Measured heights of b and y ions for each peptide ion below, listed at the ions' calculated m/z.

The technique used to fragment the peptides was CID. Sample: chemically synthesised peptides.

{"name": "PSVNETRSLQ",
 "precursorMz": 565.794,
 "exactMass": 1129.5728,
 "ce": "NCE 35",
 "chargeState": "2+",
 "peaks": [[185.092, 0.14, "b2"], [284.160, 0.14, "b3"], [347.193, 0.04, "y3"], [392.701, 0.08, "b7²⁺"], [398.203, 0.12, "b4"], [424.217, 0.04, "y7²⁺"], [436.217, 0.24, "b8²⁺"], [473.751, 0.10, "y8²⁺"], [492.759, 0.33, "b9²⁺"], [503.294, 0.24, "y4"], [517.267, 0.10, "y9²⁺"], [527.246, 0.33, "b5"], [604.341, 0.71, "y5"], [628.294, 0.06, "b6"], [733.384, 0.37, "y6"], [784.395, 0.20, "b7"], [847.427, 0.78, "y7"], [871.427, 0.14, "b8"], [946.495, 0.49, "y8"], [984.511, 1.00, "b9"], [1033.527, 0.22, "y9"]]}

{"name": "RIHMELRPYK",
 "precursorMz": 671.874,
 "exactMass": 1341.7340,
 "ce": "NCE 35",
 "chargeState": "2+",
 "peaks": [[270.192, 0.12, "b2"], [310.176, 0.04, "y2"], [390.713, 0.08, "b6²⁺"], [403.232, 0.02, "y6²⁺"], [407.229, 0.38, "y3"], [468.752, 1.00, "y7²⁺"], [517.290, 0.12, "b8²⁺"], [537.282, 0.08, "y8²⁺"], [538.292, 0.60, "b4"], [563.330, 0.10, "y4"], [593.824, 0.20, "y9²⁺"], [598.821, 0.28, "b9²⁺"], [667.334, 0.26, "b5"], [676.414, 0.28, "y5"], [780.419, 0.12, "b6"], [805.457, 0.06, "y6"], [936.497, 0.36, "y7"], [1073.556, 0.12, "y8"], [1186.640, 0.18, "y9"], [1196.636, 0.04, "b9"]]}

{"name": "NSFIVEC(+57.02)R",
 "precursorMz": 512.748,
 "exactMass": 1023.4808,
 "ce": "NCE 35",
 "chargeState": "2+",
 "peaks": [[175.119, 0.05, "y1"], [202.082, 0.08, "b2"], [335.150, 0.66, "y2"], [349.151, 0.45, "b3"], [412.210, 0.11, "y6²⁺"], [455.726, 0.08, "y7²⁺"], [462.235, 0.47, "b4"], [464.192, 0.34, "y3"], [561.303, 0.18, "b5"], [563.261, 1.00, "y4"], [676.345, 0.66, "y5"], [690.346, 0.79, "b6"], [823.413, 0.29, "y6"]]}

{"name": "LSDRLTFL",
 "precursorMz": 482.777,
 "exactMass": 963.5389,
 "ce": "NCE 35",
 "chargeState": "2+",
 "peaks": [[201.123, 0.08, "b2"], [279.170, 0.74, "y2"], [316.150, 0.02, "b3"], [343.695, 0.02, "b6²⁺"], [380.218, 0.09, "y3"], [382.719, 0.02, "y6²⁺"], [417.229, 0.42, "b7²⁺"], [426.235, 0.04, "y7²⁺"], [472.251, 0.08, "b4"], [493.302, 0.01, "y4"], [585.336, 0.26, "b5"], [649.403, 0.07, "y5"], [686.383, 1.00, "b6"], [764.430, 0.26, "y6"], [833.452, 0.72, "b7"], [851.462, 0.16, "y7"]]}

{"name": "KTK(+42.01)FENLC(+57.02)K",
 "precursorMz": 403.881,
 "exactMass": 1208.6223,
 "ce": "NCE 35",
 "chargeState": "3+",
 "peaks": [[147.113, 0.05, "y1"], [200.631, 0.02, "b3²⁺"], [210.617, 0.03, "y3²⁺"], [230.150, 0.02, "b2"], [267.639, 0.04, "y4²⁺"], [274.166, 0.05, "b4²⁺"], [307.143, 0.08, "y2"], [332.160, 0.06, "y5²⁺"], [338.687, 0.40, "b5²⁺"], [395.708, 0.29, "b6²⁺"], [400.255, 0.02, "b3"], [420.228, 0.12, "y3"], [452.250, 0.07, "b7²⁺"], [490.747, 0.42, "y7²⁺"], [532.266, 0.07, "b8²⁺"], [534.270, 0.36, "y4"], [541.271, 0.04, "y8²⁺"], [547.324, 1.00, "b4"], [663.313, 0.04, "y5"], [676.366, 0.05, "b5"], [790.409, 0.01, "b6"]]}

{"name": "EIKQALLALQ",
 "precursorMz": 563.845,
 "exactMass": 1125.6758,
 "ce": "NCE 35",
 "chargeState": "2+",
 "peaks": [[243.134, 0.09, "b2"], [260.160, 0.63, "y2"], [285.666, 0.09, "b5²⁺"], [331.198, 1.00, "y3"], [342.208, 0.01, "b6²⁺"], [371.229, 0.05, "b3"], [398.750, 0.06, "b7²⁺"], [434.269, 0.15, "b8²⁺"], [442.782, 0.07, "y8²⁺"], [444.282, 0.68, "y4"], [490.811, 0.38, "b9²⁺"], [499.287, 0.17, "b4"], [557.366, 0.06, "y5"], [570.325, 0.05, "b5"], [628.403, 0.10, "y6"], [683.409, 0.37, "b6"], [756.461, 0.16, "y7"], [796.493, 0.96, "b7"], [867.530, 0.63, "b8"], [884.556, 0.21, "y8"], [980.614, 0.88, "b9"]]}

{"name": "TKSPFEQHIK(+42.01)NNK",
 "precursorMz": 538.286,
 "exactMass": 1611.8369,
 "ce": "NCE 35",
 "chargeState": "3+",
 "peaks": [[230.150, 0.09, "b2"], [317.182, 0.04, "b3"], [375.199, 0.02, "y3"], [398.227, 0.02, "y6²⁺"], [462.257, 0.04, "y7²⁺"], [478.235, 0.02, "b8²⁺"], [526.778, 0.11, "y8²⁺"], [545.304, 0.03, "y4"], [600.312, 0.03, "y9²⁺"], [648.838, 0.33, "y10²⁺"], [690.346, 0.02, "b6"], [692.354, 1.00, "y11²⁺"], [733.873, 0.02, "b12²⁺"], [795.447, 0.01, "y6"]]}

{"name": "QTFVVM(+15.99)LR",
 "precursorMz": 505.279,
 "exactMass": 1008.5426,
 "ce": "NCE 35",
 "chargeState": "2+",
 "peaks": [[175.119, 0.14, "y1"], [230.114, 0.08, "b2"], [288.203, 0.15, "y2"], [317.191, 0.05, "y5²⁺"], [377.182, 0.09, "b3"], [390.725, 0.31, "y6²⁺"], [435.238, 0.60, "y3"], [441.249, 0.05, "y7²⁺"], [476.250, 0.70, "b4"], [534.307, 1.00, "y4"], [575.319, 0.04, "b5"], [633.375, 0.18, "y5"], [722.354, 0.02, "b6"], [780.444, 0.22, "y6"], [835.438, 0.09, "b7"], [881.491, 0.03, "y7"]]}

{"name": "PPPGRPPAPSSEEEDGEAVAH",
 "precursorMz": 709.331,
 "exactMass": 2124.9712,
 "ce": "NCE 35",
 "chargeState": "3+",
 "peaks": [[227.114, 0.08, "y2"], [397.219, 0.06, "y4"], [505.288, 0.06, "b5"], [583.283, 0.25, "y6"], [585.799, 0.06, "b12²⁺"], [602.341, 0.08, "b6"], [650.320, 0.14, "b13²⁺"], [678.781, 0.08, "y13²⁺"], [698.310, 0.06, "y7"], [714.841, 0.03, "b14²⁺"], [770.431, 0.08, "b8"], [772.355, 0.33, "b15²⁺"], [800.866, 0.03, "b16²⁺"], [811.352, 0.06, "y16²⁺"], [827.353, 0.06, "y8"], [865.387, 0.19, "b17²⁺"], [889.403, 0.06, "y17²⁺"], [900.905, 0.28, "b18²⁺"], [917.914, 0.06, "y18²⁺"], [950.440, 0.22, "b19²⁺"], [956.396, 0.06, "y9"], [966.440, 1.00, "y19²⁺"], [985.958, 0.25, "b20²⁺"], [1014.966, 0.22, "y20²⁺"]]}

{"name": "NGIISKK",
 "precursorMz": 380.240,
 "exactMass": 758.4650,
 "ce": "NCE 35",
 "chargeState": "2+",
 "peaks": [[147.113, 0.05, "y1"], [172.072, 0.17, "b2"], [285.156, 0.59, "b3"], [294.708, 0.02, "y5²⁺"], [323.218, 0.14, "y6²⁺"], [362.240, 0.47, "y3"], [398.240, 0.08, "b4"], [475.324, 1.00, "y4"], [588.408, 0.14, "y5"], [613.367, 0.02, "b6"], [645.429, 0.10, "y6"]]}

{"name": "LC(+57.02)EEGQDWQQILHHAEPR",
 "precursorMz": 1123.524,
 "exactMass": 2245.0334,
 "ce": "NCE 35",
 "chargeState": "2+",
 "peaks": [[401.214, 0.08, "y3"], [472.251, 0.25, "y4"], [532.207, 0.04, "b4"], [589.229, 0.06, "b5"], [609.310, 0.76, "y5"], [614.831, 0.01, "y10²⁺"], [707.871, 0.06, "y11²⁺"], [717.287, 0.03, "b6"], [746.369, 0.89, "y6"], [765.384, 0.05, "y12²⁺"], [829.413, 0.03, "y13²⁺"], [832.314, 0.22, "b7"], [857.924, 0.41, "y14²⁺"], [859.453, 1.00, "y7"], [887.902, 0.01, "b14²⁺"], [922.445, 0.16, "y15²⁺"], [923.420, 0.05, "b15²⁺"], [972.537, 0.31, "y8"], [986.967, 0.15, "y16²⁺"], [987.942, 0.07, "b16²⁺"], [1018.393, 0.05, "b8"], [1036.468, 0.02, "b17²⁺"], [1066.982, 0.10, "y17²⁺"], [1100.596, 0.37, "y9"], [1146.452, 0.06, "b9"], [1228.655, 0.24, "y10"], [1274.511, 0.08, "b10"], [1387.595, 0.17, "b11"], [1414.734, 0.94, "y11"], [1500.679, 0.11, "b12"], [1529.761, 0.17, "y12"], [1637.738, 0.56, "b13"], [1657.819, 0.02, "y13"], [1714.841, 0.04, "y14"], [1774.797, 0.22, "b14"], [1845.834, 0.12, "b15"], [1974.876, 0.39, "b16"]]}

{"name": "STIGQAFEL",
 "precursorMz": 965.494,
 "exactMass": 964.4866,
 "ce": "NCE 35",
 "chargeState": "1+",
 "peaks": [[359.193, 0.05, "b4"], [408.213, 0.03, "y3"], [479.250, 0.07, "y4"], [487.251, 0.12, "b5"], [558.288, 0.35, "b6"], [607.309, 0.12, "y5"], [664.330, 0.35, "y6"], [705.357, 0.50, "b7"], [777.414, 0.47, "y7"], [834.399, 1.00, "b8"]]}

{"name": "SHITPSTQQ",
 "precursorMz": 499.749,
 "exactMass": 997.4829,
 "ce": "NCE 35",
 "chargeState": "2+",
 "peaks": [[147.076, 0.14, "y1"], [225.098, 0.05, "b2"], [268.645, 0.03, "b5²⁺"], [275.135, 0.14, "y2"], [312.161, 0.05, "b6²⁺"], [338.182, 0.13, "b3"], [362.685, 0.02, "b7²⁺"], [376.183, 0.08, "y3"], [426.714, 0.13, "b8²⁺"], [439.230, 0.95, "b4"], [456.233, 0.06, "y8²⁺"], [463.215, 0.10, "y4"], [536.283, 0.03, "b5"], [560.267, 1.00, "y5"], [623.315, 0.19, "b6"], [661.315, 0.11, "y6"], [724.362, 0.21, "b7"], [774.399, 0.10, "y7"], [852.421, 0.90, "b8"]]}